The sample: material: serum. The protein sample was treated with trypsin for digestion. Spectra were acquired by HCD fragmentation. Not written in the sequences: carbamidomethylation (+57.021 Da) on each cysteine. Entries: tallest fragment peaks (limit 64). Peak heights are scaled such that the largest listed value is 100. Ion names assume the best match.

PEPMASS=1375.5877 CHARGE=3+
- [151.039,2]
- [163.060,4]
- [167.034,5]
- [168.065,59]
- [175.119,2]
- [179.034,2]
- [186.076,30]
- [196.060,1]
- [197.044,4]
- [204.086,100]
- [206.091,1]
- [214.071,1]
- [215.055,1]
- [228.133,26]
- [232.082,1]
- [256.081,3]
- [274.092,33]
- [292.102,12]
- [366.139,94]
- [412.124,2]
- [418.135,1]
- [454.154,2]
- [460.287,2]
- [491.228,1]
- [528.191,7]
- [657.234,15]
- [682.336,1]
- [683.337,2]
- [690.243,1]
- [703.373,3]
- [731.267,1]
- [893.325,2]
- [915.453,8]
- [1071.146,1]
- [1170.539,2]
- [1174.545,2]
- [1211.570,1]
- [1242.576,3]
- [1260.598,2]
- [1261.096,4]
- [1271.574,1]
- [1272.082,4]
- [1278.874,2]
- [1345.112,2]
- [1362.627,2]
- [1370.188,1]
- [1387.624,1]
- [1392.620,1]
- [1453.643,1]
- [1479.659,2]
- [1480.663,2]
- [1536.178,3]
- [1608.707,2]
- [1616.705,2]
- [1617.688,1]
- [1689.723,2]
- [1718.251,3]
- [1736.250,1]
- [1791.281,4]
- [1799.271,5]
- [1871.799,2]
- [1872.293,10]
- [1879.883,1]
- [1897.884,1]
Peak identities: -
Likeliest peptide: unknown
Neutral mass: 4123.741 Da